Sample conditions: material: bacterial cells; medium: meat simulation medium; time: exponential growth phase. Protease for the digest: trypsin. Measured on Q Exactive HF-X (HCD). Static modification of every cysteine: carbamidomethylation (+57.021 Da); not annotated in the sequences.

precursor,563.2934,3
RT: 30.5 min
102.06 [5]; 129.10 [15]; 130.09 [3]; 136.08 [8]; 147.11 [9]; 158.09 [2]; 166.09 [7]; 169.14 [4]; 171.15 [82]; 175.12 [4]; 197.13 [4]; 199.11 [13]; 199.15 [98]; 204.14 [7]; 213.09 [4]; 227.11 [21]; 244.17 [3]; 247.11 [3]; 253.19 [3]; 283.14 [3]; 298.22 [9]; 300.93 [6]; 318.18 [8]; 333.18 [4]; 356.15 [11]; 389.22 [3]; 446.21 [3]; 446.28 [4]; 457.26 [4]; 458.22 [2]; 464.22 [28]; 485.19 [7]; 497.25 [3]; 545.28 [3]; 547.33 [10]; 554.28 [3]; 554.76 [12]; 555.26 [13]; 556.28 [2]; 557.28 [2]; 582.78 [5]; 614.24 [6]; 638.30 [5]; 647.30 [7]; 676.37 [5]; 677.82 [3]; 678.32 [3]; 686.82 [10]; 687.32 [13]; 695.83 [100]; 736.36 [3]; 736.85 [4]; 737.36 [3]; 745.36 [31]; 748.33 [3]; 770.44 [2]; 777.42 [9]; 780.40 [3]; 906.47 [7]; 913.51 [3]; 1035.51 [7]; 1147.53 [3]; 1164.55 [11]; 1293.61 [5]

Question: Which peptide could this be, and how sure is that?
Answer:
#1 VVVPEEEETETKNGK (secure)

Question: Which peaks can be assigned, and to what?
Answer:
y12++: 695.83
b2: 199.15
a2: 171.15
y13++: 745.36
y12+++: 464.22
internal-PE: 227.11
y1-H2O: 129.10
y12-NH3++: 687.32
y10: 1164.55
internal-PEE: 356.15
y5: 547.33
y12-H2O++: 686.82
b3: 298.22
y7: 777.42
y1: 147.11
y3: 318.18
y8: 906.47
internal-PEEE: 485.19
y9: 1035.51
y11++: 647.30
y2: 204.14
internal-PEEEE: 614.24
y10++: 582.78
y11: 1293.61
y11-H2O++: 638.30
imm. E: 102.06
y6: 676.37
internal-VP-CO: 169.14
internal-VP: 197.13
y4: 446.28
y13-NH3++: 736.85
y13+++: 497.25
y1-NH3: 130.09
y10-NH3: 1147.53
y13-H2O++: 736.36
y7++: 389.22